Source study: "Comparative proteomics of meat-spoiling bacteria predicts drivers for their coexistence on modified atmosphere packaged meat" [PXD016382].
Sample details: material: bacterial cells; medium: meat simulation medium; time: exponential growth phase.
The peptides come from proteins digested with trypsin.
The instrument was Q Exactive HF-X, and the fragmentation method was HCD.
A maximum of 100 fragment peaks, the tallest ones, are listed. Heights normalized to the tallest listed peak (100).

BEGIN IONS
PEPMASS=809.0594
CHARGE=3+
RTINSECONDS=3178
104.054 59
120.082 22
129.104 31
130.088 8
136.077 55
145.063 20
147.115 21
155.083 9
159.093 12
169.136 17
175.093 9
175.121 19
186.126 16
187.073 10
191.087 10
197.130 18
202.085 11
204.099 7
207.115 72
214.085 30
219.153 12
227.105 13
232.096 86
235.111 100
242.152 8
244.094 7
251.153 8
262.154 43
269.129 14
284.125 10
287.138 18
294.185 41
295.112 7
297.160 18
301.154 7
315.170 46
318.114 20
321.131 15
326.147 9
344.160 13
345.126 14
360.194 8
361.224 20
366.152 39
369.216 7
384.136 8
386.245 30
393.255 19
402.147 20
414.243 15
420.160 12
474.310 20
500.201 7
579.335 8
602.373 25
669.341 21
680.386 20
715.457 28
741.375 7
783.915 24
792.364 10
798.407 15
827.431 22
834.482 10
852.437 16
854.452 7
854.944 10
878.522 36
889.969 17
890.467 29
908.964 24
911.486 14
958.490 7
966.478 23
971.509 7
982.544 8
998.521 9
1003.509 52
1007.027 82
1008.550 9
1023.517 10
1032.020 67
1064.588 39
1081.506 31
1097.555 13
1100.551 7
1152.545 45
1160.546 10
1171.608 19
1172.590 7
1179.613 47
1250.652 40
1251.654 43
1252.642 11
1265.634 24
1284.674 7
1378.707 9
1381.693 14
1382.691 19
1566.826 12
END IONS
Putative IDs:
- SGSMGPEASDKLLADNGDTWVFK (0.99)
Modified residues: none
Precursor mass error: +12.2 ppm
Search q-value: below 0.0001
Precursor neutral mass: 2424.156 Da
Assignments:
mz,ion
232.096,b(3)
1032.020,y(19)++
104.054,imm. M
1003.509,y(18)++
1152.545,y(10)
294.185,y(2)
129.104,y(1)-H2O
1081.506,y(9)
214.085,b(3)-H2O
890.467,y(16)++
1265.634,y(11)
966.478,y(8)
120.082,imm. F
147.115,y(1)
680.386,y(5)
402.147,b(5)-H2O
145.063,b(2)
393.255,y(3)
197.130,y(3)++
852.437,y(7)
345.126,b(4)-H2O
159.093,imm. W
420.160,b(5)
1160.546,b(12)
854.944,y(15)++
284.125,internal-GPE
1023.517,y(19)-NH3++
1378.707,y(12)
579.335,y(4)
130.088,y(1)-NH3
500.201,internal-PEASD
204.099,a(3)
Looks chimeric with: AYMADGEYLQLVSR [z=2] - y(1) 175.121, b(2) 235.111, y(2) 262.154, y(3) 361.224, b(3) 366.152, y(4) 474.310, y(5) 602.373, y(6) 715.457, y(7) 878.522, y(9) 1064.588, y(10) 1179.613, y(11) 1250.652, y(12) 1381.693